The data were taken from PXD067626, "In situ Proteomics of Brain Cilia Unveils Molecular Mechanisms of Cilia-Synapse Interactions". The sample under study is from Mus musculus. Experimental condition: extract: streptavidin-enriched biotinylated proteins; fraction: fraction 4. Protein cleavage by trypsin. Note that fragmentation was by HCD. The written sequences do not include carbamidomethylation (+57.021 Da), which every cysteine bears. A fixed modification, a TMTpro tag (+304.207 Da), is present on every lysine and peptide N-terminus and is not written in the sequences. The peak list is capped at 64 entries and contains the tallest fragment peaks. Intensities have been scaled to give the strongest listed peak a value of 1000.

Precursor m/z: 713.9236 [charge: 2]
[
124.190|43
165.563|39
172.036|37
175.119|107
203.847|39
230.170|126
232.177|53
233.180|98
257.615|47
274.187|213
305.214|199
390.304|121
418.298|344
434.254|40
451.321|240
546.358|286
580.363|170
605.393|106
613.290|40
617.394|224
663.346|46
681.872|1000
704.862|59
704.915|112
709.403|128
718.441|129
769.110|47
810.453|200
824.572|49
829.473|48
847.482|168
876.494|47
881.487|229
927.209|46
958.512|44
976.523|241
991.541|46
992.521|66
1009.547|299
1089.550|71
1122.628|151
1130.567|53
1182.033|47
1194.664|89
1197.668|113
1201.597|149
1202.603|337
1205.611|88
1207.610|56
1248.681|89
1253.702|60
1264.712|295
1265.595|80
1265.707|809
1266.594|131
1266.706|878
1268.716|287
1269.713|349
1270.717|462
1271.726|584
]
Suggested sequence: LQATEEK
Certainty: very high
Other contenders: n/a
Mods: only the fixed ones
Formula: C50[13C]14H109N11[15N]4O20
Bond coverage: 6 of 6
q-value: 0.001
Precursor neutral mass: 1425.833 Da
Residues whose order the peaks leave open: none
Fragment matches: [(305.214, "whole tag"), (390.304, "a1"), (418.298, "b1"), (451.321, "y1"), (546.358, "b2"), (580.363, "y2"), (617.394, "b3"), (704.915, "parent-18^2+"), (709.403, "y3"), (718.441, "b4"), (810.453, "y4"), (829.473, "b5-18"), (847.482, "b5"), (881.487, "y5"), (958.512, "b6-18"), (976.523, "b6"), (991.541, "y6-18"), (992.521, "y6-17"), (1009.547, "y6")]